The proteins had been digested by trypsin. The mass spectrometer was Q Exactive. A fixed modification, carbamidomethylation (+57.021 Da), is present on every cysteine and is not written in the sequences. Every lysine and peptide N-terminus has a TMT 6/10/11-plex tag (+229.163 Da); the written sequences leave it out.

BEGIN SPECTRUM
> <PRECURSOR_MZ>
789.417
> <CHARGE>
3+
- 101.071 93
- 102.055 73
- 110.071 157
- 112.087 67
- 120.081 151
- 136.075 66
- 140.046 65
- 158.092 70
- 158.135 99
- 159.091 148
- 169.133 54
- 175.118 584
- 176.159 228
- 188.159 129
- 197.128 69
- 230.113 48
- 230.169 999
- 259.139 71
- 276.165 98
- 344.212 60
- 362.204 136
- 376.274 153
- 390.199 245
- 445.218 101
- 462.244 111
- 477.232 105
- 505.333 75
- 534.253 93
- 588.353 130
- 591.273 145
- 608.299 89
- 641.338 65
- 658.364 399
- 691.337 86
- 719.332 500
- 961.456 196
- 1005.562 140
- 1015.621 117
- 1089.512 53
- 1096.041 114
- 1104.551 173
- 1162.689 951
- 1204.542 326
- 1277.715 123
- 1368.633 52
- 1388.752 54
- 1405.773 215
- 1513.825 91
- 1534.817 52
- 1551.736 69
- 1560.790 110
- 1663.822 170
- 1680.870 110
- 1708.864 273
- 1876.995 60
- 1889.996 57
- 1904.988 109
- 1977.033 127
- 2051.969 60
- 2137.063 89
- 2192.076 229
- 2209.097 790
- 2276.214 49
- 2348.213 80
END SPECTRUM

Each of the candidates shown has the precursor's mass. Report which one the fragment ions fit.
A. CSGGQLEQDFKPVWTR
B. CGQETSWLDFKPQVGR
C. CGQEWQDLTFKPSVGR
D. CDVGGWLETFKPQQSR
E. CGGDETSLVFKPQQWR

CSGGQLEQDFKPVWTR, labeled A.

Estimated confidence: 99%
Ion assignments: 101.071 is immonium Q; 102.055 is immonium E; 112.087 is immonium R-NH3; 120.081 is immonium F; 158.092 is y1-NH3; 159.091 is immonium W; 169.133 is PV-CO internal; 175.118 is y1; 197.128 is PV internal; 230.169 is whole tag; 259.139 is y2-NH3; 276.165 is y2; 362.204 is a1; 390.199 is b1; 445.218 is y3-NH3; 462.244 is y3; 477.232 is b2; 505.333 is FK internal; 534.253 is b3; 591.273 is b4; 641.338 is y5-NH3; 658.364 is y5; 691.337 is a5; 719.332 is b5; 961.456 is b7; 1015.621 is y6; 1089.512 is b8; 1162.689 is y7; 1204.542 is b9; 1277.715 is y8; 1388.752 is y9-NH3; 1405.773 is y9; 1534.817 is y10; 1680.870 is a11; 1708.864 is b11; 1876.995 is a13; 1889.996 is y14; 1904.988 is b13; 1977.033 is y15